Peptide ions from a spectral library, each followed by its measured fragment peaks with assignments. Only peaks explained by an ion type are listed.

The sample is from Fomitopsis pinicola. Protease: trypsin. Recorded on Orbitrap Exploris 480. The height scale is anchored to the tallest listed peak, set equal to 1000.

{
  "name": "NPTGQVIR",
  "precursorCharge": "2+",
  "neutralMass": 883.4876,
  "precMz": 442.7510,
  "productMz": [158.092, 175.119, 195.077, 212.102, 288.202, 385.730, 387.271, 515.329, 572.352, 655.389, 673.396, 770.454],
  "rel_int": [131, 825, 306, 208, 530, 285, 352, 153, 1000, 144, 725, 194],
  "annotation": ["y1-NH3", "y1", "b2-NH3", "b2", "y2", "y7^2+", "y3", "y4", "y5", "y6-H2O", "y6", "y7"]
}
Confidence: 99%

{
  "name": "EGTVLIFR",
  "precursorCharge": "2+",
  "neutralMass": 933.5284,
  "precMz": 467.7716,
  "productMz": [120.081, 159.076, 169.060, 175.119, 270.110, 305.161, 322.186, 369.177, 435.271, 548.355, 647.425],
  "rel_int": [173, 141, 102, 357, 109, 99, 346, 196, 686, 1000, 212],
  "annotation": ["imm F", "a2", "b2-H2O", "y1", "b3-H2O", "y2-NH3", "y2", "b4-H2O", "y3", "y4", "y5"]
}
Confidence: 99%

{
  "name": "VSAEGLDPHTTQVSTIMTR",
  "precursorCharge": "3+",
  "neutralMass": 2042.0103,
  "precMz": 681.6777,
  "productMz": [159.076, 159.113, 169.097, 175.119, 187.108, 187.144, 201.087, 207.124, 215.139, 235.119, 239.115, 240.134, 407.206, 637.831, 677.348, 686.354, 708.370, 807.440, 828.911, 893.443, 928.957, 935.483, 972.494, 1036.540, 1119.573, 1120.574, 1137.592, 1371.701],
  "rel_int": [188, 443, 390, 248, 429, 232, 244, 169, 135, 695, 119, 311, 160, 201, 523, 1000, 347, 213, 216, 228, 173, 258, 174, 681, 184, 217, 713, 315],
  "annotation": ["internal SA", "a2", "b2-H2O", "y1", "b2", "internal TI-CO", "internal AE", "internal PH-CO", "internal TI", "internal PH", "internal HT", "b3-H2O", "y3", "y11^2+", "y12-H2O^2+", "y12^2+", "y6", "y7", "y15^2+", "y16^2+", "y17^2+", "y8", "y18^2+", "y9", "y10-H2O", "y10-NH3", "y10", "y12"]
}
Confidence: 99%